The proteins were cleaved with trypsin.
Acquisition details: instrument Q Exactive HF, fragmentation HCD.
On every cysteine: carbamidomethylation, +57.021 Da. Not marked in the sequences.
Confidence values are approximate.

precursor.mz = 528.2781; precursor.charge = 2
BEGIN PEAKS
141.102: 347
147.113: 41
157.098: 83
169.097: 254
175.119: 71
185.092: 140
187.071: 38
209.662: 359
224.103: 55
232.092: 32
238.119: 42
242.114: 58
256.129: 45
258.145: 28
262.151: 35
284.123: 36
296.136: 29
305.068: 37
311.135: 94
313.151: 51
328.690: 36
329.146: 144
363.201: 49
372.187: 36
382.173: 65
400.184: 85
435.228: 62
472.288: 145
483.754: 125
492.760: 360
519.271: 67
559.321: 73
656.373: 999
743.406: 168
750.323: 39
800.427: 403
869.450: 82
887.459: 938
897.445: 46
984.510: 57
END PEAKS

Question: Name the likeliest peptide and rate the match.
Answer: APSGSPSPISR (0.99)

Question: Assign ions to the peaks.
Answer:
* 175.12 = y(1)
* 262.15 = y(2)
* 472.29 = y(4)
* 559.32 = y(5)
* 656.37 = y(6)
* 328.69 = y(6)++
* 743.41 = y(7)
* 800.43 = y(8)
* 887.46 = y(9)
* 984.51 = y(10)
* 492.76 = y(10)++
* 169.10 = b(2)
* 256.13 = b(3)
* 313.15 = b(4)
* 400.18 = b(5)
* 363.20 = y(7)-H2O++
* 869.45 = y(9)-H2O
* 435.23 = y(9)-H2O++
* 483.75 = y(10)-H2O++
* 238.12 = b(3)-H2O
* 382.17 = b(5)-H2O
* 141.10 = a(2)
* 372.19 = a(5)
* 519.27 = precursor-H2O++
* 157.10 = PS-CO internal
* 185.09 = PS internal
* 224.10 = PSG-H2O internal
* 232.09 = SGS internal
* 242.11 = PSG internal
* 329.15 = PSGS internal